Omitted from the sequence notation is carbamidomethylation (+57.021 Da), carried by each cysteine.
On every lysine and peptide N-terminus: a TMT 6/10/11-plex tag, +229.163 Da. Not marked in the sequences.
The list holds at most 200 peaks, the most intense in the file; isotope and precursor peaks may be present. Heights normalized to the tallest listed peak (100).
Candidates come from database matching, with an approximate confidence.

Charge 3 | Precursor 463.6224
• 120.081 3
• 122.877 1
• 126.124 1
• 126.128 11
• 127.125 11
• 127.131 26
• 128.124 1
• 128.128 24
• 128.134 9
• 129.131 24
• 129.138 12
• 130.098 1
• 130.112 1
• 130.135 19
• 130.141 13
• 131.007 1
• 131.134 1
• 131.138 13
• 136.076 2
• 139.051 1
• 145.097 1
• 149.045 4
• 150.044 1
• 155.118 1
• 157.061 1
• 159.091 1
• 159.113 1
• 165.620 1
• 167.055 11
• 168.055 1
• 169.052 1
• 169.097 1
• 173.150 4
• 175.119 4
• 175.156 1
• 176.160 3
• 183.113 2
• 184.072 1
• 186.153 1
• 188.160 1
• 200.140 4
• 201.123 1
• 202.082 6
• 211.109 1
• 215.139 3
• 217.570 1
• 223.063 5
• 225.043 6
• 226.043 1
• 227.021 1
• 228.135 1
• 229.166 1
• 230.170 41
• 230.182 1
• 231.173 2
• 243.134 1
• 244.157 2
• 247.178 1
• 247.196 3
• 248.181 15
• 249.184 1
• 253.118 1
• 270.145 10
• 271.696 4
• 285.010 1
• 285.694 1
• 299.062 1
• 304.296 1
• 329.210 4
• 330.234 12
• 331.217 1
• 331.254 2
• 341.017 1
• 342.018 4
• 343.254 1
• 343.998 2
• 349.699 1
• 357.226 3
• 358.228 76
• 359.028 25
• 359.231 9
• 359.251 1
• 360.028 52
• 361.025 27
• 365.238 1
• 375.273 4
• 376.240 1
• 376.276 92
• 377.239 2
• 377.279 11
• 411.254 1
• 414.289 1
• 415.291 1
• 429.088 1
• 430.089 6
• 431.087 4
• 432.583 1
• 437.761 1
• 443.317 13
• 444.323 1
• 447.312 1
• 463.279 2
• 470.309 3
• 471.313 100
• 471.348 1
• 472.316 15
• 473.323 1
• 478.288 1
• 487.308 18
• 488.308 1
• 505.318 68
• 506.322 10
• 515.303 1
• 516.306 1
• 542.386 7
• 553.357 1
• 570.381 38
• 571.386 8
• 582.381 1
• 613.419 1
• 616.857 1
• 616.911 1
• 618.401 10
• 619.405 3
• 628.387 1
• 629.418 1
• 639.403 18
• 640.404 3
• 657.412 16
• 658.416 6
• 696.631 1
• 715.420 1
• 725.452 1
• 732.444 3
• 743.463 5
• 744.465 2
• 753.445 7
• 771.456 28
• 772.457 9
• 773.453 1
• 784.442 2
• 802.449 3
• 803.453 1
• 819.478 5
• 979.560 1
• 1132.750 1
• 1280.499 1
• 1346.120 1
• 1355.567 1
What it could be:
  QLVSNLEK: 99%
Mods: only the fixed ones | Chemical formula: C56[13C]8H111N13[15N]2O18 | Monoisotopic mass: 1387.8441 Da | Explained intensity: 75% | Species: Homo sapiens | Observed mass: 1387.845 Da | Residues whose order the peaks leave open: none
Interpreted peaks: 126.124 -> tag reporter; 126.128 -> tag reporter; 127.125 -> tag reporter; 127.131 -> tag reporter; 128.124 -> tag reporter; 128.128 -> tag reporter; 128.134 -> tag reporter; 129.131 -> tag reporter; 129.138 -> tag reporter; 130.135 -> tag reporter; 130.141 -> tag reporter; 131.134 -> tag reporter; 131.138 -> tag reporter; 184.072 -> SN-H2O internal; 200.140 -> NL-CO internal; 202.082 -> SN internal; 215.139 -> LE-CO internal; 228.135 -> NL internal; 230.170 -> whole tag; 231.173 -> whole tag M+1; 243.134 -> LE internal; 244.157 -> y2-H2O++; 330.234 -> a1; 358.228 -> b1; 359.231 -> b1 M+1; 359.251 -> y1-NH3; 376.276 -> y1; 377.279 -> y1 M+1; 443.317 -> a2; 444.323 -> a2 M+1; 471.313 -> b2; 472.316 -> b2 M+1; 473.323 -> b2 M+2; 487.308 -> y2-H2O; 488.308 -> y2-H2O M+1; 505.318 -> y2; 506.322 -> y2 M+1; 542.386 -> a3; 553.357 -> b3-NH3; 570.381 -> b3; 571.386 -> b3 M+1; 618.401 -> y3; 619.405 -> y3 M+1; 629.418 -> a4; 639.403 -> b4-H2O; 640.404 -> b4-H2O M+1; 657.412 -> b4; 658.416 -> b4 M+1; 715.420 -> y4-NH3; 732.444 -> y4; 743.463 -> a5; 744.465 -> a5 M+1; 753.445 -> b5-H2O; 771.456 -> b5; 772.457 -> b5 M+1; 773.453 -> b5 M+2; 802.449 -> y5-NH3; 803.453 -> y5-NH3 M+1; 819.478 -> y5

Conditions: Source species: Homo sapiens. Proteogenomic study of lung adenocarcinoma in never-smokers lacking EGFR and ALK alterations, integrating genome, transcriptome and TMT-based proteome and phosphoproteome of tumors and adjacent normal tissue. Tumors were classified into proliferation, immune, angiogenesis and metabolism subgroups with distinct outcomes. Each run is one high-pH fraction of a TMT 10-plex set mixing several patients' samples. Sample details: material: lung tissue; clinical group: never-smoker lung adenocarcinoma without EGFR or ALK alteration; extract: tryptic peptides, high-pH reversed-phase fraction, global proteome; fraction: 8. Enzyme: trypsin. Acquisition: HCD on Q Exactive.